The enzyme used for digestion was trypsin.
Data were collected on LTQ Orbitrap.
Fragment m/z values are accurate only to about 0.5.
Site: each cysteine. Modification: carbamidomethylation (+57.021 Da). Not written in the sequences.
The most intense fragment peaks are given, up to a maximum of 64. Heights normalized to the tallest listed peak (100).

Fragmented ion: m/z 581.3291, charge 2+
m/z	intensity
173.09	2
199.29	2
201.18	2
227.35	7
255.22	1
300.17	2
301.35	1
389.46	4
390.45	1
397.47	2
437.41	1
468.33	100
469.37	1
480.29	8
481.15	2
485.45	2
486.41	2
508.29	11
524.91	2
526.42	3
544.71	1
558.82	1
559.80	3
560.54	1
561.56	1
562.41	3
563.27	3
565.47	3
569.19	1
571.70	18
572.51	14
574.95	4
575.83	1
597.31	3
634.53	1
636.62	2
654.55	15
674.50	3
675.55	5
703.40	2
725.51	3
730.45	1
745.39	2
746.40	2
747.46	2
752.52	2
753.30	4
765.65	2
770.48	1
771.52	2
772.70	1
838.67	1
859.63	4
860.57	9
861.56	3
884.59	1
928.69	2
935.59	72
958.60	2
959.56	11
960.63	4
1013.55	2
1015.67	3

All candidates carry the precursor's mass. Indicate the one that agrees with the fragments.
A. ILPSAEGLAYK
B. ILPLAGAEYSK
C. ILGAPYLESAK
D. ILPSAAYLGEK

Which one? B, ILPLAGAEYSK.

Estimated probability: 99%
Matched peaks:
* 397.47 = y3
* 526.42 = y4
* 597.31 = y5
* 654.55 = y6
* 725.51 = y7
* 935.59 = y9
* 468.33 = y9(2+)
* 227.35 = b2
* 565.47 = b6
* 636.62 = b7
* 765.65 = b8
* 1015.67 = b10
* 199.29 = a2
* 508.29 = b5 or y4-H2O